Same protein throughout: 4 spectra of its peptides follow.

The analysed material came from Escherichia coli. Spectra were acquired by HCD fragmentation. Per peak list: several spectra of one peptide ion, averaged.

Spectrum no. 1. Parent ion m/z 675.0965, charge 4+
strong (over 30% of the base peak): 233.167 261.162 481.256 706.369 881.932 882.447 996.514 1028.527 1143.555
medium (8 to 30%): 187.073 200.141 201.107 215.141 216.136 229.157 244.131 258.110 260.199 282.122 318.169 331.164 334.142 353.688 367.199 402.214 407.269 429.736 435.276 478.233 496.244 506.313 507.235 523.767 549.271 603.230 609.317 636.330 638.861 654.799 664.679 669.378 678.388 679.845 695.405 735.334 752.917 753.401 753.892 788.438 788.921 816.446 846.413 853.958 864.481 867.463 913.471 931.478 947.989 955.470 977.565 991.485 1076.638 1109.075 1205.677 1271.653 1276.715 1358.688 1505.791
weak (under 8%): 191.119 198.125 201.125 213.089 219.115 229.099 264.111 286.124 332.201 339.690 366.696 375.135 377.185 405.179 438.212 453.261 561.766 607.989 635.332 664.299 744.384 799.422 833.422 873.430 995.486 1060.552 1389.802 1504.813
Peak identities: 200.14 is b2 | 260.20 is y2 | 264.11 is int(SGH-H2O) | 282.12 is int(SGH) | 286.12 is int(PMG) | 318.17 is b7^2 | 331.16 is b11^3 | 353.69 is b8^2 | 375.14 is int(GMAD) | 402.21 is b9^2 | 407.27 is y3 | 453.26 is a5 | 481.26 is b5 | 496.24 is b11^2 | 561.77 is b12^2 | 603.23 is int(PMGMAD) | 635.33 is b7 | 638.86 is y10^2 | 654.80 is b14^2 | 664.68 is y17^3 | 695.41 is y11^2 | 706.37 is b8 | 752.92 is y12^2 | 788.44 is y13^2 | 833.42 is y23^3 | 853.96 is y14^2 | 864.48 is y6 | 947.99 is y16^2 | 977.57 is y7 | 991.49 is b11 | 996.51 is y17^2 | 1060.55 is y19^2 | 1076.64 is y8 | 1109.08 is y20^2 | 1205.68 is y9 | 1276.72 is y10 | 1389.80 is y11
Suggested sequence: AKSGHPGAPMGMADIAEVLWRDFLK (almost certain)

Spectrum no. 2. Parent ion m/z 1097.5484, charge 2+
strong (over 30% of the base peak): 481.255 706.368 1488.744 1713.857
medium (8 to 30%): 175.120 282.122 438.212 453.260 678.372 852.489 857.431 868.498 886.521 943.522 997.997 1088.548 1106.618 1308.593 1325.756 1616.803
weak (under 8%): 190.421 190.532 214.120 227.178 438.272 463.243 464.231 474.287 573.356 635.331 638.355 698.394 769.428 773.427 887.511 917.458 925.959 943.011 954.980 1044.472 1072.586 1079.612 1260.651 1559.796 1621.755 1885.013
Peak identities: 175.12 is y1 | 282.12 is int(SGH) | 453.26 is a5 | 463.24 is b5-H2O | 464.23 is b5-NH3 | 474.29 is y3 | 481.26 is b5 | 573.36 is y4 | 635.33 is b7 | 678.37 is a8 | 706.37 is b8 | 857.43 is y16^2 | 886.52 is y7 | 887.51 is y7 isotope | 917.46 is b19^2 | 925.96 is y17^2 | 998.00 is y19^2 | 1072.59 is y9 | 1088.55 is prec-H2O^2 | 1260.65 is y11 | 1308.59 is b14 | 1488.74 is y13 | 1616.80 is y15 | 1621.76 is b17 | 1713.86 is y16
Suggested sequence: AKSGHPGAPMGMADIAEVLWR (almost certain)

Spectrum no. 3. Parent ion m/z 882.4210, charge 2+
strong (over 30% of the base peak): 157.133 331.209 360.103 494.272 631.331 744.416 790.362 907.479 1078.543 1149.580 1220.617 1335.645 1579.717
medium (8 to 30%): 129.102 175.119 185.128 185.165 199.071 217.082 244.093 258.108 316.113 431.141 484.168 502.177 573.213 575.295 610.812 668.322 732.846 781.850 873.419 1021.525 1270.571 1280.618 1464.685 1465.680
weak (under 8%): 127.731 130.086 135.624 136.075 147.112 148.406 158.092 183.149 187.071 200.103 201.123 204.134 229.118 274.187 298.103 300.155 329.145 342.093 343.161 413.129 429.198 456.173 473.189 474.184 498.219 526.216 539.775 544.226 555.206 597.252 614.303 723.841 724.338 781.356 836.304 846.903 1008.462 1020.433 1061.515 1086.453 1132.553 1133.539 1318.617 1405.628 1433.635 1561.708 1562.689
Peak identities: 136.08 is imm. Y | 157.13 is a2 | 158.09 is y1-NH3 | 175.12 is y1 | 185.13 is b2 | 187.07 is int(DA) | 200.10 is int(AAG) | 201.12 is int(IN(deam)-CO) | 229.12 is int(IN(deam)) | 258.11 is int(DAA) | 274.19 is y2 | 298.10 is int(EDA-H2O) | 300.16 is b3 | 316.11 is int(EDA) | 331.21 is y3 | 342.09 is int(N(deam)ED-H2O) | 360.10 is int(N(deam)ED) | 429.20 is b4 | 431.14 is int(N(deam)EDA) | 473.19 is int(IN(deam)ED) | 494.27 is y4 | 526.22 is b5-H2O | 539.78 is y9^2 | 544.23 is b5 | 575.30 is y10^2 | 597.25 is b6-H2O | 610.81 is y11^2 | 614.30 is y5-NH3 | 631.33 is y5 | 668.32 is y12^2 | 723.84 is y13-H2O^2 | 724.34 is y13-NH3^2 | 732.85 is y13^2 | 744.42 is y6 | 781.36 is y14-H2O^2 | 781.85 is y14-NH3^2 | 790.36 is y14^2 | 846.90 is y15^2 | 873.42 is prec-H2O^2 | 907.48 is y7 | 1020.43 is b10 | 1021.53 is y8 | 1061.52 is y9-NH3 | 1078.54 is y9 | 1132.55 is y10-NH3 | 1133.54 is y10-NH3 isotope | 1149.58 is y10 | 1220.62 is y11 | 1270.57 is b12 | 1318.62 is y12-NH3 | 1335.65 is y12 | 1405.63 is a13 | 1433.64 is b13 | 1464.69 is y13 | 1465.68 is y13 isotope | 1561.71 is y14-H2O | 1562.69 is y14-NH3 | 1579.72 is y14
Suggested sequence: AIN(deam)EDAAGNYIHYGVR (almost certain)

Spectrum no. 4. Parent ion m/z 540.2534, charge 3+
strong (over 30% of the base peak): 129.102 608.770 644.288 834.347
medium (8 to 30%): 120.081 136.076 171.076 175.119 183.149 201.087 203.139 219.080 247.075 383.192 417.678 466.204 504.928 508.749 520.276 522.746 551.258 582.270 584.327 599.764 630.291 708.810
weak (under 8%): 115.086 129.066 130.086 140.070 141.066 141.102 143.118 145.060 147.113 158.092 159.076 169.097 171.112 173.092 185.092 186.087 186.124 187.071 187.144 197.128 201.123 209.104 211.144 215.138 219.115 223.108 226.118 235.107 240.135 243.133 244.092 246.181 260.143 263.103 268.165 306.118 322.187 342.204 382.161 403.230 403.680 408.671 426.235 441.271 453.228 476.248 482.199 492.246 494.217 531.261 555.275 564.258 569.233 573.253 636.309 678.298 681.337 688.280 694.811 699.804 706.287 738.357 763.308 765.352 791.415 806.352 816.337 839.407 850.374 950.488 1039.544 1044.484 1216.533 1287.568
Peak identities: 129.07 is b2 | 141.07 is int(GT-H2O) | 141.10 is int(AP-CO) | 143.12 is int(LG-CO) | 159.08 is int(GT) | 169.10 is int(AP) | 171.11 is int(LG) | 173.09 is int(AE-CO) | 183.15 is int(PL-CO) | 187.07 is int(DA) | 201.09 is int(AE) | 203.14 is y2 | 211.14 is int(PL) | 215.14 is int(EI-CO) | 226.12 is int(GAP) | 243.13 is int(EI) | 244.09 is int(GDA) | 268.17 is int(PLG) | 382.16 is b8^2 | 383.19 is int(PLGD) | 408.67 is b9-H2O^2 | 417.68 is b9^2 | 466.20 is b10^2 | 482.20 is b5 | 522.75 is b11^2 | 551.26 is b12^2 | 569.23 is b6 | 599.76 is b13-H2O^2 | 608.77 is b13^2 | 644.29 is b14^2 | 678.30 is a7 | 688.28 is b7-H2O | 699.80 is b15-H2O^2 | 706.29 is b7 | 708.81 is b15^2 | 763.31 is b8 | 765.35 is b16^2 | 806.35 is a9 | 816.34 is b9-H2O | 834.35 is b9 | 1044.48 is b11 | 1216.53 is b13 | 1287.57 is b14
Suggested sequence: AGTHDSHGAPLGDAEIA (almost certain)

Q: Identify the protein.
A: Transketolase 1 (tktA, P27302).

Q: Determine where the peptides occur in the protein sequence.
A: AKSGHPGAPMGMADIAEVLWR (22-42), AKSGHPGAPMGMADIAEVLWRDFLK (22-46), AGTHDSHGAPLGDAEIA (255-271), AINEDAAGNYIHYGVR (395-410).

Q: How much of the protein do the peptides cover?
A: Residue count: 58 covered of 663 total (9%).